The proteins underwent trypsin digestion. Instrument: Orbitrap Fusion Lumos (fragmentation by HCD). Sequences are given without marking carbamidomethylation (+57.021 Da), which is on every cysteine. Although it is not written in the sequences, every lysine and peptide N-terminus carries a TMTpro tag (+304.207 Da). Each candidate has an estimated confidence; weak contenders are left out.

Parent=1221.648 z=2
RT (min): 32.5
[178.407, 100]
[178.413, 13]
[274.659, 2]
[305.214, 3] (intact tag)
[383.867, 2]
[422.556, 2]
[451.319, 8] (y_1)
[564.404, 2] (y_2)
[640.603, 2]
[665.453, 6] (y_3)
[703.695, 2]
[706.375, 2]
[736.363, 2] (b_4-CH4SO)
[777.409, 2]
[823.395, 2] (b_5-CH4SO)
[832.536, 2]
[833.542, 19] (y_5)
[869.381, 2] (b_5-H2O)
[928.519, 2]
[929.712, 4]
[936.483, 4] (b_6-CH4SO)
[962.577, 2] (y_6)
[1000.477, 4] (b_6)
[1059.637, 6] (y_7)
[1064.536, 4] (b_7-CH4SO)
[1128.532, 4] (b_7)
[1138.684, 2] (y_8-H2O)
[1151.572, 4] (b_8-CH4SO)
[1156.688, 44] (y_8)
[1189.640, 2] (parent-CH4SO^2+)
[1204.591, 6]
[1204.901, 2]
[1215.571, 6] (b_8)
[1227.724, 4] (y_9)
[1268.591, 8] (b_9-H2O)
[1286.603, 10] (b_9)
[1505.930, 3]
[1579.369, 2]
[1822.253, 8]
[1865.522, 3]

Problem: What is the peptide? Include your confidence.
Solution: TSM[Oxidation]CSIQSAPPEPATLK
Estimated probability: 0.99
Alternatives: -

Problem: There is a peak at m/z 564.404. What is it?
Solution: The peak at m/z 564.404 comes from y_2, that is, the last 2 residues (LK), charge 1+.